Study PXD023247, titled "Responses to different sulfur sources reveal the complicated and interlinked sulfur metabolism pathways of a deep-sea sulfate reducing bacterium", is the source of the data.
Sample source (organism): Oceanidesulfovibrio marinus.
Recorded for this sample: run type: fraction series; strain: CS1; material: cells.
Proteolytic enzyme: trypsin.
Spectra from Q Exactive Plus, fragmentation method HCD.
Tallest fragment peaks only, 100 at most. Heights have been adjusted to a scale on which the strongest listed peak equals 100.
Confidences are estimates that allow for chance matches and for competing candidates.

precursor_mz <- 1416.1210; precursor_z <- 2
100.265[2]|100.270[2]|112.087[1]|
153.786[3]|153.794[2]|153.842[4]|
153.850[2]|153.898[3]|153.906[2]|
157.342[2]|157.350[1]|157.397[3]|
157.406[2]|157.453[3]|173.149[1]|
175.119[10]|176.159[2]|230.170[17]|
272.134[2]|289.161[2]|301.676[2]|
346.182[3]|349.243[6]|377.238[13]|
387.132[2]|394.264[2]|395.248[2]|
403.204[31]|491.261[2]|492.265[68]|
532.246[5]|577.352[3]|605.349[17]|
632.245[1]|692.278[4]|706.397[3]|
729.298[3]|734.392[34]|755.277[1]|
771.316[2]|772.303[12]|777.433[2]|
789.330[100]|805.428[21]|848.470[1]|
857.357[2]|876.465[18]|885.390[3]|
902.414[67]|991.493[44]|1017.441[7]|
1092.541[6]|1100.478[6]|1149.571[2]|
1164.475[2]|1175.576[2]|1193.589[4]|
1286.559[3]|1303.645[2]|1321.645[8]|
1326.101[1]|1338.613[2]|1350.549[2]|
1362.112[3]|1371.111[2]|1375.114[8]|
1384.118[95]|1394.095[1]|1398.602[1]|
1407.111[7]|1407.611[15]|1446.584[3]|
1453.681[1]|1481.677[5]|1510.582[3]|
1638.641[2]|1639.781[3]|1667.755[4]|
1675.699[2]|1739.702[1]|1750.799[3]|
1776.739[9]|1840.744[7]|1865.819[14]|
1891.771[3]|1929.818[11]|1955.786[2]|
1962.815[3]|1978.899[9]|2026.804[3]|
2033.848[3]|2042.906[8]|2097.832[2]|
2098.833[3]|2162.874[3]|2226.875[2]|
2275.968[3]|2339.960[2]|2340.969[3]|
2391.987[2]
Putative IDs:
- (tmt)-FDIEAADTTQC(cam)WM(ox)DIPC(cam)EGGNR, probability 99%
Formula: C115[13C]4H180N31[15N]O42S3
Precursor error: +2.6 ppm
Explained intensity: 91%
Bonds covered: 21 of 21
Residues the ladder does not order: none
Annotated peaks: 175.119 (y(1)) | 289.161 (y(2)) | 346.182 (y(3)) | 403.204 (y(4)) | 532.246 (y(5)) | 692.278 (y(6)) | 789.330 (y(7)) | 902.414 (y(8)) | 1017.441 (y(9)) | 1164.475 (y(10)) | 1350.549 (y(11)) | 1510.582 (y(12)) | 1638.641 (y(13)) | 1739.702 (y(14)) | 1840.744 (y(15)) | 2026.804 (y(17)) | 2097.832 (y(18)) | 2226.875 (y(19)) | 2339.960 (y(20)) | 377.238 (b(1)) | 492.265 (b(2)) | 605.349 (b(3)) | 734.392 (b(4)) | 805.428 (b(5)) | 876.465 (b(6)) | 991.493 (b(7)) | 1092.541 (b(8)) | 1193.589 (b(9)) | 1321.645 (b(10)) | 1481.677 (b(11)) | 1667.755 (b(12)) | 1929.818 (b(14)) | 2042.906 (b(15)) | 272.134 (y(2)-17) | 771.316 (y(7)-18) | 772.303 (y(7)-17) | 885.390 (y(8)-17) | 1100.478 (y(10)-64) | 1286.559 (y(11)-64) | 1446.584 (y(12)-64) | 1675.699 (y(14)-64) | 1776.739 (y(15)-64) | 1891.771 (y(16)-64) | 1962.815 (y(17)-64) | 2033.848 (y(18)-64) | 2162.874 (y(19)-64) | 2275.968 (y(20)-64) | 1175.576 (b(9)-18) | 1303.645 (b(10)-18) | 1750.799 (b(13)-64) | 1865.819 (b(14)-64) | 1978.899 (b(15)-64) | 349.243 (a(1)) | 577.352 (a(3)) | 706.397 (a(4)) | 777.433 (a(5)) | 848.470 (a(6)) | 1453.681 (a(11)) | 1384.118 (prec-64^2) | 1407.111 (prec-18^2) | 1407.611 (prec-17^2) | 387.132 (int(PC(cam)E)) | 112.087 (immonium R-17) | 230.170 (cleaved tag) | 2098.833 (y(18) 13C) | 2340.969 (y(20) 13C)